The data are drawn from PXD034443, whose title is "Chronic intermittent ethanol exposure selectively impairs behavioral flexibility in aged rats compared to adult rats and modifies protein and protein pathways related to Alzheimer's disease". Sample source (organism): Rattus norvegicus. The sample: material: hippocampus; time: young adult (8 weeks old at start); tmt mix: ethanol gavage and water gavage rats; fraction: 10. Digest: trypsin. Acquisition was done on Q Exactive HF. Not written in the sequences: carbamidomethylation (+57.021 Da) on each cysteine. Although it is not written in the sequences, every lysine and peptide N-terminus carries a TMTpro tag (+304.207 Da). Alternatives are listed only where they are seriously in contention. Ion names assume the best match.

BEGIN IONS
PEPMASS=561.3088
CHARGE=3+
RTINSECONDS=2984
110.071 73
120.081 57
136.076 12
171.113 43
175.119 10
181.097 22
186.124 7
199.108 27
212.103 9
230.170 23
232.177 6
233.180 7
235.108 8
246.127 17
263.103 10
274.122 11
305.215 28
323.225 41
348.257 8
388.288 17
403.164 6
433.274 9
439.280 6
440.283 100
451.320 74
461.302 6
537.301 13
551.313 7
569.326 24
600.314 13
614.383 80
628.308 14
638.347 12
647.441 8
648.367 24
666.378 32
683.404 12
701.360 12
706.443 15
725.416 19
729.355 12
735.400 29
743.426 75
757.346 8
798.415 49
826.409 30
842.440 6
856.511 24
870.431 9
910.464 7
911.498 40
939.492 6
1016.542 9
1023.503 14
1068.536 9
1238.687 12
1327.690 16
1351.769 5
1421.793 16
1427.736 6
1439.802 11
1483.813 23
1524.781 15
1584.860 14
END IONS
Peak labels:
- 451.320: y1
- 614.383: y2
- 743.426: y3
- 856.511: y4
- 1016.542: y5
- 666.378: b3
- 826.409: b4
- 939.492: b5
- 1068.536: b6
- 725.416: y3-H2O
- 648.367: b3-H2O
- 798.415: a4
- 911.498: a5
- 403.164: internal CLE
- 136.076: imm Y
- 305.215: cleaved tag
Potential peptides:
1) PTYCLEYK: 0.99
Calculated mass: 1680.9042 Da; Mass error: +0.2 ppm; Intensity explained: 38%; Bond coverage: 5 of 7; From protein: Glycerophosphocholine cholinephosphodiesterase ENPP6 (Enpp6, B0BND0)